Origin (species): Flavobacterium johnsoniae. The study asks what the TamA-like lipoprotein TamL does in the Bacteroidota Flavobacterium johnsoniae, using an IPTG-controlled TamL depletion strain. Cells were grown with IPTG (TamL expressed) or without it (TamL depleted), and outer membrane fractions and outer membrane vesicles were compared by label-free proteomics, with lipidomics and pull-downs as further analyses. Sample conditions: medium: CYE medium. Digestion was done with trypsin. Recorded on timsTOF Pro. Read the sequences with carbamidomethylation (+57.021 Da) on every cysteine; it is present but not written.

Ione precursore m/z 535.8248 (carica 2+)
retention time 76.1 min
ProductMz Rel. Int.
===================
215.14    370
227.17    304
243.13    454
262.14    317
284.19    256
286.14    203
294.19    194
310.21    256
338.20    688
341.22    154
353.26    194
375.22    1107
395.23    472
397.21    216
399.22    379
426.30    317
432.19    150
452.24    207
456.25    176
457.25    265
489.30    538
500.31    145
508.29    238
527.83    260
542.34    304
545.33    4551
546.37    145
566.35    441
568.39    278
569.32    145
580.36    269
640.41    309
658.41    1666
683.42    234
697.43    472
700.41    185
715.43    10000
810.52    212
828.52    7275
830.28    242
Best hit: ELLGLGLLDK
Assignment confidence: firm, 99%
Mods: none
Monoisotopic mass: 1069.6383 Da
Precursor error: -3.0 ppm
Explained intensity: 82%
Backbone bonds with an ion: 6 of 9
Neutral mass: 1069.635 Da
Termini: one end was not made by the enzyme
Order not fixed by the main ion series: E1-L2, G6-L7, D9-K10
Fragment ions:
215.14: a2
227.17: int LL
243.13: b2
262.14: y2
338.20: b3-H2O
341.22: int LGLG
375.22: y3
395.23: b4-H2O
545.33: y5
640.41: y6-H2O
658.41: y6
697.43: y7-H2O
715.43: y7
810.52: y8-H2O
828.52: y8